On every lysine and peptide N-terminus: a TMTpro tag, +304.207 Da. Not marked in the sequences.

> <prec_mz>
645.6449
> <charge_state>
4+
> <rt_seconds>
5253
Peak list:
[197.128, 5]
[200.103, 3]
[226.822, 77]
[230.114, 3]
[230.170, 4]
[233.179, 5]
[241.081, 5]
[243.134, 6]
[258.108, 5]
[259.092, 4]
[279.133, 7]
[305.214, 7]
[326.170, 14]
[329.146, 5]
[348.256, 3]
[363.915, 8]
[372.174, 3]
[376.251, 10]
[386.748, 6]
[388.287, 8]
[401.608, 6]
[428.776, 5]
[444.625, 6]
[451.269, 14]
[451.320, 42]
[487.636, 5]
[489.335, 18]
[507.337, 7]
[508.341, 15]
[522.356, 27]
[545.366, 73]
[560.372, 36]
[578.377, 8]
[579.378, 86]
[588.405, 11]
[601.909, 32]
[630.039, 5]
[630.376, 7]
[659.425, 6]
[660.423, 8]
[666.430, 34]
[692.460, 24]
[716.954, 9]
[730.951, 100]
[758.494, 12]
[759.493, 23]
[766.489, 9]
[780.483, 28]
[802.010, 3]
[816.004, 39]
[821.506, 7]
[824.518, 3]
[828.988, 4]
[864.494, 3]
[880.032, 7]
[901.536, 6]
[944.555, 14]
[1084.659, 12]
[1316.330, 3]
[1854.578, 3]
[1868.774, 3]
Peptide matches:
1. ALAPKLEEVAQELGAK	0.99
Elemental formula: C98[13C]21H202N22[15N]6O33 | Precursor error: -0.4 ppm | Backbone bonds with an ion: 14 of 15 | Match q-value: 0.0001 | Protein: Thioredoxin (B9G79_06925, A0A1Z3N778) | Protein's organism: Bdellovibrio bacteriovorus | Residues whose order the peaks leave open: P4-K5
Fragment assignments: [(200.103, "internal AQ"), (230.114, "internal QE-CO"), (241.081, "internal EE-H2O"), (243.134, "internal LE"), (258.108, "internal QE"), (259.092, "internal EE"), (305.214, "cleaved tag"), (329.146, "internal AQE"), (348.256, "a1"), (372.174, "internal LEE"), (376.251, "b1"), (451.320, "y1"), (489.335, "b2"), (522.356, "y2"), (545.366, "b5^2"), (560.372, "b3"), (579.378, "y3"), (601.909, "b6^2"), (666.430, "b7^2"), (692.460, "y4"), (730.951, "b8^2"), (780.483, "b9^2"), (816.004, "b10^2"), (821.506, "y5"), (880.032, "b11^2"), (901.536, "internal PKLEE"), (944.555, "b12^2")]

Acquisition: The sample was taken from Bdellovibrio bacteriovorus HD100. Sample conditions: strain: HD100 and K-12 MG1655; material: cell pellet; genotype: wild type; medium: Ca/HEPES buffer. The proteins were cleaved with trypsin. Data were collected on Orbitrap Fusion Lumos.